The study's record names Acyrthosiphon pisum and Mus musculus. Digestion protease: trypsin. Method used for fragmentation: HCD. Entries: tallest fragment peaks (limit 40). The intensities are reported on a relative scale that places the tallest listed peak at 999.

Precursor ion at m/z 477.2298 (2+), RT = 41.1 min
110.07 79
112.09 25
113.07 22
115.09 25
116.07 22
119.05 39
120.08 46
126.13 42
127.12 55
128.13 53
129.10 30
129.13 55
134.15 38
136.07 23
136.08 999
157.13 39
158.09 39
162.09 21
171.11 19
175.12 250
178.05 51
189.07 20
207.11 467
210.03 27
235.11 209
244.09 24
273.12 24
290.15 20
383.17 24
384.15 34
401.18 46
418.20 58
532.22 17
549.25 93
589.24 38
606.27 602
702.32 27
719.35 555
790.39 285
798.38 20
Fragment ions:
136.08 Imm-Y
606.27 y_5+
719.35 y_6+
207.11 a_2+
790.39 y_7+
175.12 y_1+
235.11 b_2+
549.25 y_4+
418.20 y_3+
401.18 y_3-NH3+
158.09 y_1-NH3+
589.24 y_5-NH3+
702.32 y_6-NH3+
112.09 Imm-R-NH3
244.09 int. QD
273.12 y_2-NH3+
189.07 int. GM
290.15 y_2+
171.11 int. LG
532.22 y_4-NH3+
Match: YALGMQDR (99%)
Modifications: none
Elemental formula: C40H64N12O13S
Error: +1.5 ppm
Bonds covered: 7 of 7
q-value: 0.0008
Protein's organism: Mus musculus